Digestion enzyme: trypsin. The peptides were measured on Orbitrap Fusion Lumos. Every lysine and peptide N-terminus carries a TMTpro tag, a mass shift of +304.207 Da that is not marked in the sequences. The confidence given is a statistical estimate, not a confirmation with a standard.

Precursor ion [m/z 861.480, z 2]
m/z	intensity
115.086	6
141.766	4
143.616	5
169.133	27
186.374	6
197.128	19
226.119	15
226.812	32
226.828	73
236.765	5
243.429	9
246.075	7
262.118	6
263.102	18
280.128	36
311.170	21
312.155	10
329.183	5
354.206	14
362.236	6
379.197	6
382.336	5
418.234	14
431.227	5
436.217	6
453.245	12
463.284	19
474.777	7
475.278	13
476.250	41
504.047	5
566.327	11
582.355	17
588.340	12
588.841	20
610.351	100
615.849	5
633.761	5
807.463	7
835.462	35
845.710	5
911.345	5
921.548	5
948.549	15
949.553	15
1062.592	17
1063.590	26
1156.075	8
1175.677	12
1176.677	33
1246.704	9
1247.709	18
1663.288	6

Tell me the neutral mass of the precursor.
The expression (m/z − 1.00728) × 2 evaluates to 1720.945 Da.

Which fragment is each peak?
y2	280.128
y3	379.197
y4	476.250
b1	362.236
b2	463.284
b3	610.351
b5	835.462
b6	948.549
b7	1062.592
b8	1175.677
b9	1246.704
y2-H2O	262.118
y2-NH3	263.102
a3	582.355
a5	807.463
int. PVN	311.170
int. PQLN	453.245
int. PQLNL	566.327
b6 iso1	949.553

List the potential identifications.
GTFPQLNLAPVNF
P(correct): 99%